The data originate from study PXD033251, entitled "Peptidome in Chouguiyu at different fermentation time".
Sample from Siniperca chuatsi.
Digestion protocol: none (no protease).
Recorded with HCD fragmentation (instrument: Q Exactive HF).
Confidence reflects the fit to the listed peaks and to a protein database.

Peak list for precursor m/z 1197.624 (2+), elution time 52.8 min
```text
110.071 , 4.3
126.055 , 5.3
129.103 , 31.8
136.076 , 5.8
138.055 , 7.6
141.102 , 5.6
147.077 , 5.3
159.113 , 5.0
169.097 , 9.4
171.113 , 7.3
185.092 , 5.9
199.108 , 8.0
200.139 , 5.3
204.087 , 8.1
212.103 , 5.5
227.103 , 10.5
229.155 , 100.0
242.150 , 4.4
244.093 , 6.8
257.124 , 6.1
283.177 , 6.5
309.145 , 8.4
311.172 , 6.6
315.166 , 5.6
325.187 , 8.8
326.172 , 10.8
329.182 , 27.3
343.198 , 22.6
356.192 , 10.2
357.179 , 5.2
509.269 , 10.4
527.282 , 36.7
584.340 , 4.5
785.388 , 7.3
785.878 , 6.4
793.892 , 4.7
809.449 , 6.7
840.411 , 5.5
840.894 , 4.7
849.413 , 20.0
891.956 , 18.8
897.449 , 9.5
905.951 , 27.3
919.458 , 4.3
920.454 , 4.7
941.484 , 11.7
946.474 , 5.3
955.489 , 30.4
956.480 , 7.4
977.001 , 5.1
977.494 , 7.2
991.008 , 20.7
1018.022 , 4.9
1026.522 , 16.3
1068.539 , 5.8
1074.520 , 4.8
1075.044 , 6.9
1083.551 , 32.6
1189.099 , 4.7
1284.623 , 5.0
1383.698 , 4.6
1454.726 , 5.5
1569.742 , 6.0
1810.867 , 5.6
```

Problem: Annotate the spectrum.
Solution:
y2 +PL	229.155
y3 +N	343.198
y6 +VAA	584.340
b2 +KA	200.139
b3 +E	329.182
b5 +PT	527.282
b8 +PGK	809.449
b10 +MQ	1068.539
b14	1454.726
b15 +D	1569.742
b15^2	785.388
b16^2 +Q	849.413
b17^2 +I	905.951
b18^2 +V	955.489
b19^2 +A	991.008
b20^2 +A	1026.522
b21^2 +N	1083.551
y3-18	325.187
y3-17	326.172
b3-18	311.172
b5-18	509.269
b16-18^2	840.411
b16-17^2	840.894
b17-17^2	897.449
b18-18^2	946.474
b20-17^2	1018.022
b21-17^2	1075.044
parent-17^2	1189.099
int VA	171.113
int PT	199.108
int NP	212.103
int EP	227.103
int QI	242.150
int DQ	244.093
int AAN	257.124
int PGK	283.177
int VAAN	356.192
int DQI	357.179

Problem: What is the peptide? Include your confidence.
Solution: KAEPTPGKMQGSLEDQIVAANPL
Match probability: 99%

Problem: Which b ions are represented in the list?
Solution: b2, b3, b5, b8, b10, b14, b15, b16, b17, b18, b19, b20 and b21.

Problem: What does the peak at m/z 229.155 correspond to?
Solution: At m/z 229.155: y2, corresponding to the last 2 residues (PL), charge 1+.